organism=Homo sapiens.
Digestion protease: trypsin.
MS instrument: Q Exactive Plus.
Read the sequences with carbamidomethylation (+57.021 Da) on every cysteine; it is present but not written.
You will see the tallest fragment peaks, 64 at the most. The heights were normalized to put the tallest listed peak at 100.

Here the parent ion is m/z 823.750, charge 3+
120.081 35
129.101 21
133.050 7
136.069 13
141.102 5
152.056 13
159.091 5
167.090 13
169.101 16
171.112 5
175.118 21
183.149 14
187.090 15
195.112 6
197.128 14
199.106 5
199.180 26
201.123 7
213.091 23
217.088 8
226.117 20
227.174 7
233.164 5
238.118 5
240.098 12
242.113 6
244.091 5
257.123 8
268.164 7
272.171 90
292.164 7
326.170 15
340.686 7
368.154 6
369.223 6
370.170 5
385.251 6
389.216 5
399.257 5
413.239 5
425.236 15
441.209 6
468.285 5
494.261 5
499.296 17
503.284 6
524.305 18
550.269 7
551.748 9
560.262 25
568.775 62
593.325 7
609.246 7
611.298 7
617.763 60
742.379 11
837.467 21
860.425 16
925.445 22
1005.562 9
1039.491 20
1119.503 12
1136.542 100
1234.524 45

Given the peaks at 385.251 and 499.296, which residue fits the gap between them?
It works out to 114.045, which fits asparagine (N) (residue mass 114.043).

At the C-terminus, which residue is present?
R, that is, arginine.

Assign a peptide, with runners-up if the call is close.
1. LIGEPDLVVSVIPNNS[Phospho]NENIPR | almost certain, 99%

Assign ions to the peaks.
- 175.118: y1
- 272.171: y2
- 385.251: y3
- 499.296: y4
- 742.379: y6
- 1234.524: y10
- 617.763: y10²⁺
- 227.174: b2
- 413.239: b4
- 837.467: b8
- 925.445: y8-H3PO4
- 1039.491: y9-H3PO4
- 1136.542: y10-H3PO4
- 568.775: y10-H3PO4²⁺
- 609.246: y10-NH3²⁺
- 1005.562: b10-H2O
- 199.180: a2
- 171.112: int IG
- 244.091: int NE
- 326.170: int PDL
- 399.257: int LVVS
- 425.236: int PDLV
- 524.305: int PDLVV

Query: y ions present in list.
y1, y2, y3, y4, y6 and y10.

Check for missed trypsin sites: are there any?
No missed cleavages.

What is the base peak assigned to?
At m/z 1136.542: y10-H3PO4, corresponding to the last 10 residues (PNNSNENIPR), charge 1+ after loss of phosphoric acid.